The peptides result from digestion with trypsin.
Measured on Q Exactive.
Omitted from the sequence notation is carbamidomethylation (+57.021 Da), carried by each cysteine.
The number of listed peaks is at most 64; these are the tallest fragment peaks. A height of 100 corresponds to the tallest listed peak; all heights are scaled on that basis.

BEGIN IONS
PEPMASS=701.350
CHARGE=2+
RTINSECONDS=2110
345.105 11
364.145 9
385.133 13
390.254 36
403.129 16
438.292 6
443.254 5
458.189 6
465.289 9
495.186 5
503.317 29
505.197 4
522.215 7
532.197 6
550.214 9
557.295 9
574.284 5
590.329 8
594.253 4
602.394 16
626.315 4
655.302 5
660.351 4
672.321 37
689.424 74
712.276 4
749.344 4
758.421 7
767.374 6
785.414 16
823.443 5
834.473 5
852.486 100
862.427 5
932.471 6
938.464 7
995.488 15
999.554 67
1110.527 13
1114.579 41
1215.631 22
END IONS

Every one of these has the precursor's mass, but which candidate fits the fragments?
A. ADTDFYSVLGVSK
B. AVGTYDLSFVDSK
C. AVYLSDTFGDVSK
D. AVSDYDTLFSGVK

The answer is A, ADTDFYSVLGVSK.

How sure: 99%
Fragment assignments: [(385.133, "b4-H2O"), (503.317, "y5"), (532.197, "b5-H2O"), (550.214, "b5"), (602.394, "y6"), (689.424, "y7"), (834.473, "y8-H2O"), (852.486, "y8"), (999.554, "y9"), (1114.579, "y10"), (1215.631, "y11")]